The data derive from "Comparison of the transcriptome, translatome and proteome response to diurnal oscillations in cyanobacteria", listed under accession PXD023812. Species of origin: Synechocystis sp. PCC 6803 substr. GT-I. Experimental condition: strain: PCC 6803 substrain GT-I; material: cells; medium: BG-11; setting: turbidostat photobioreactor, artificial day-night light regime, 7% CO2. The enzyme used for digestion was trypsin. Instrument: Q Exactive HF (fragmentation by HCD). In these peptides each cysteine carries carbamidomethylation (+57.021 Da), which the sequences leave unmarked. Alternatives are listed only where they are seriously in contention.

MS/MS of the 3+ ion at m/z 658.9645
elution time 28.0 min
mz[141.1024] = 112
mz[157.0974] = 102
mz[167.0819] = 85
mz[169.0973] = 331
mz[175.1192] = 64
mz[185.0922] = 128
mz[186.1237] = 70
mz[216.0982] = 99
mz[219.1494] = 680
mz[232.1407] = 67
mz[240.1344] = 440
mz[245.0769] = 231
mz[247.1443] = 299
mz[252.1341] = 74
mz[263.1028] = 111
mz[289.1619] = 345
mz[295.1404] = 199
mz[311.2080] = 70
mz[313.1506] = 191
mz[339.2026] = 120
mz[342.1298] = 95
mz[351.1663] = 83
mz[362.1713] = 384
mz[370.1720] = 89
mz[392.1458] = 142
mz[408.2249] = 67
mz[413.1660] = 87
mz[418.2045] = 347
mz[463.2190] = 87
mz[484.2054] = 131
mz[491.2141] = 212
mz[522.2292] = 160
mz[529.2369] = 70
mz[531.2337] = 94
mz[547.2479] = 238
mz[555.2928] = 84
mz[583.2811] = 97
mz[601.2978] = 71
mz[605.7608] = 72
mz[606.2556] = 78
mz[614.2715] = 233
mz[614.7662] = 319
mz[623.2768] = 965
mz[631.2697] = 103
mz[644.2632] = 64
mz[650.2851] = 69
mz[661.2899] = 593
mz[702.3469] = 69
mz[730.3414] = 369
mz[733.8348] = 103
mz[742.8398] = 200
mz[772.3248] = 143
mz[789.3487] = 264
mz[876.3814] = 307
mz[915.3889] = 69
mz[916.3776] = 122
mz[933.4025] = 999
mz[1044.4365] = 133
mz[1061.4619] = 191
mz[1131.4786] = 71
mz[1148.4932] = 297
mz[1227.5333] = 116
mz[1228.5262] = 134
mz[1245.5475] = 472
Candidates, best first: {"VFDEPAAPSQGSQNEEGGR": 0.99}
Cleavages seen: 15 of 18
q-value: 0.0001
Species: Synechocystis sp.
Observed mass: 1973.872 Da
Matched peaks: 175.1192 -> y1 | 232.1407 -> y2 | 289.1619 -> y3 | 418.2045 -> y4 | 547.2479 -> y5 | 661.2899 -> y6 | 789.3487 -> y7 | 876.3814 -> y8 | 933.4025 -> y9 | 1061.4619 -> y10 | 531.2337 -> y10²⁺ | 1148.4932 -> y11 | 1245.5475 -> y12 | 623.2768 -> y12²⁺ | 742.8398 -> y15²⁺ | 247.1443 -> b2 | 362.1713 -> b3 | 491.2141 -> b4 | 730.3414 -> b7 | 529.2369 -> y5-H2O | 644.2632 -> y6-NH3 | 772.3248 -> y7-NH3 | 915.3889 -> y9-H2O | 916.3776 -> y9-NH3 | 1044.4365 -> y10-NH3 | 522.2292 -> y10-H2O²⁺ | 1227.5333 -> y12-H2O | 1228.5262 -> y12-NH3 | 614.2715 -> y12-H2O²⁺ | 614.7662 -> y12-NH3²⁺ | 650.2851 -> y13-NH3²⁺ | 733.8348 -> y15-H2O²⁺ | 219.1494 -> a2 | 463.2190 -> a4 | 702.3469 -> a7 | 141.1024 -> int(PA-CO) | 157.0974 -> int(PS-CO) | 167.0819 -> int(PS-H2O) | 169.0973 -> int(PA) | 185.0922 -> int(PS) | 216.0982 -> int(SQ) | 240.1344 -> int(PAA) | 245.0769 -> int(DE) | 263.1028 -> int(FD) | 295.1404 -> int(PSQ-H2O) | 313.1506 -> int(PSQ) | 342.1298 -> int(DEP) | 370.1720 -> int(PSQG) | 392.1458 -> int(FDE) | 413.1660 -> int(DEPA)